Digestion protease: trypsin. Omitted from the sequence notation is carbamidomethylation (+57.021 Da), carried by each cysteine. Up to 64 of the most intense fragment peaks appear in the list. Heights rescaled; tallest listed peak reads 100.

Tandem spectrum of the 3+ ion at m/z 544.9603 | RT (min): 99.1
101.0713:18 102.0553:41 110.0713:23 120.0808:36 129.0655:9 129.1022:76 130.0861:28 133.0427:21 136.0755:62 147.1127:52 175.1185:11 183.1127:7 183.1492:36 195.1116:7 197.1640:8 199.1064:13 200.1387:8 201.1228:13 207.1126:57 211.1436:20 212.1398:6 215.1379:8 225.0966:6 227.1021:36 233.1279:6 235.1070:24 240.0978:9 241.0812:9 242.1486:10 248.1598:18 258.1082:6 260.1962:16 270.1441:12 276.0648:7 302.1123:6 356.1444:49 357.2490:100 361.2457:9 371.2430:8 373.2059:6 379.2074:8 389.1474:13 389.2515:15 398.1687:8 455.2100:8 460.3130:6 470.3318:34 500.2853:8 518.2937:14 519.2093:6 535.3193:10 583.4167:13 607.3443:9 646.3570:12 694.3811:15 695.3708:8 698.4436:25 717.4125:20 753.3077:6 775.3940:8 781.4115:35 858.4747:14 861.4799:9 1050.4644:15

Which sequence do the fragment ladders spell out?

From precursor m/z 544.9603 and charge 3+, the neutral mass comes to 1631.859 Da.

y ions read from the C-terminal end; the starting point is water plus a proton (19.018):
y1 147.1127: +128.0949 = K
y2 260.1962: +113.0835 = L/I
y3 357.2490: +97.0528 = P
y4 470.3318: +113.0828 = L/I
y5 583.4167: +113.0849 = L/I
y6 698.4436: +115.0269 = D
y7 858.4747: +160.0311 = C(+57.02)
How far from the last y ion to MH+? 774.39 = unidentified residues

b ladder from the N-terminus, baseline proton = 1.007:
b? 389.2515: +388.2442 = unidentified residues
b? 518.2937: +129.0422 = E
b? 646.3570: +128.0633 = Q
b? 775.3940: +129.0370 = E
b? 1050.4644: +275.0704 = a gap that could be C(+57.02) + D

Result: [388.2442 Da]EQECDLLPLK, incomplete where a mass is shown. Any L could be I.

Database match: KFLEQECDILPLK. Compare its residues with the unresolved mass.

Gap 388.2442 -> KFL (388.247)
Its calculated mass is 1631.859 Da, and the precursor gives 1631.859.

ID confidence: high, 99%
Annotation: 147.1127 y1 | 260.1962 y2 | 357.2490 y3 | 470.3318 y4 | 583.4167 y5 | 698.4436 y6 | 858.4747 y7 | 389.2515 b3 | 518.2937 b4 | 646.3570 b5 | 775.3940 b6 | 1050.4644 b8 | 129.1022 y1-H2O | 130.0861 y1-NH3 | 371.2430 b3-H2O | 500.2853 b4-H2O | 389.1474 int CDI | 101.0713 Imm-Q | 102.0553 Imm-E | 120.0808 Imm-F | 133.0427 Imm-C(cam)
Another precursor seems to contribute: SFYPEEVSSM(ox)VLTK, 3+, precursor 544.93. Ions: 235.1070 b2 | 248.1598 y2 | 361.2457 y3 | 398.1687 b3 | 460.3130 y4 | 607.3443 y5 | 694.3811 y6 | 753.3077 b6 | 781.4115 y7